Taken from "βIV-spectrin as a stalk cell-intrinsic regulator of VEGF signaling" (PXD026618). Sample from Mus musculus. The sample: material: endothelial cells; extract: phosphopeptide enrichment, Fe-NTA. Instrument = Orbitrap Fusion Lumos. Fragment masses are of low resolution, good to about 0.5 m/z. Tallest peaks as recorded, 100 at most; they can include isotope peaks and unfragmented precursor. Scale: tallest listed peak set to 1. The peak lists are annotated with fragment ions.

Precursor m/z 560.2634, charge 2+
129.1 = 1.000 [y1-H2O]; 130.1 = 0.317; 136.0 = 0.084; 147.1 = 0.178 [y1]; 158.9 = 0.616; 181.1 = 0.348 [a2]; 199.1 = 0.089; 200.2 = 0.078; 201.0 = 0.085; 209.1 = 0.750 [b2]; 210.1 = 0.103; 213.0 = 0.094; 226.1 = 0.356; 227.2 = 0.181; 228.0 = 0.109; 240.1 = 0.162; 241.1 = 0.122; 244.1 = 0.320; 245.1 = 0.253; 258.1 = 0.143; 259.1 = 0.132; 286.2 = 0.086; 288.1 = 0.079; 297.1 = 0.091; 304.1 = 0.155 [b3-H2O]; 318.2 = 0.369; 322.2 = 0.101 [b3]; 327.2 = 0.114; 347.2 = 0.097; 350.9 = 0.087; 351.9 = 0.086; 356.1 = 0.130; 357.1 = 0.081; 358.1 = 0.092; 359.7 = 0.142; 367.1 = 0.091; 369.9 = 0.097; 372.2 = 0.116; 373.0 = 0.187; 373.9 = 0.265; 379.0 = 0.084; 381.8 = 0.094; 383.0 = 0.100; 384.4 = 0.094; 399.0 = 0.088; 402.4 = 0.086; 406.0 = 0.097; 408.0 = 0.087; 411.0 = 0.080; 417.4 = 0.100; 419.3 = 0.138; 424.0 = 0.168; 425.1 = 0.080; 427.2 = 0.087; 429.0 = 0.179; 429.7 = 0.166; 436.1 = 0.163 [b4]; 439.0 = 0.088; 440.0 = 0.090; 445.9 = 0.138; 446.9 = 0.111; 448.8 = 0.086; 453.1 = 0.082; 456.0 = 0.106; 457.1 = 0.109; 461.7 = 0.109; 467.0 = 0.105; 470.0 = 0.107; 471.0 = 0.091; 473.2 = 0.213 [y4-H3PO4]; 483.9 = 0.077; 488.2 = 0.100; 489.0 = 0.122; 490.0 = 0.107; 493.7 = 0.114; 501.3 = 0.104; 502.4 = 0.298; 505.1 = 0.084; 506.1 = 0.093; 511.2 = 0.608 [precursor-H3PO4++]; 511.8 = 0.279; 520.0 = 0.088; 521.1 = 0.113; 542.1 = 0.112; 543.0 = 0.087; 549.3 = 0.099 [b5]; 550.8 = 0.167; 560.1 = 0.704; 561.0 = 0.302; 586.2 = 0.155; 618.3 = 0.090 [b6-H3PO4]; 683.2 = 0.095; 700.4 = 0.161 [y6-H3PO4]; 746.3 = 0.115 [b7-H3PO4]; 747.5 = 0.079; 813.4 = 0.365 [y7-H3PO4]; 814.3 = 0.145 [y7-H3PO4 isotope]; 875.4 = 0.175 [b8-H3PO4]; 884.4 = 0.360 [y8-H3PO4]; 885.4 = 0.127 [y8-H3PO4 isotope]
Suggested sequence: HALNLS(+79.97)QEK
Match confidence: firm
Calculated monoisotopic mass: 1118.5121 Da
Backbone bonds with an ion: 5 of 8
Organism: Mus musculus
Order taken from the database: H1-A2, S6-E8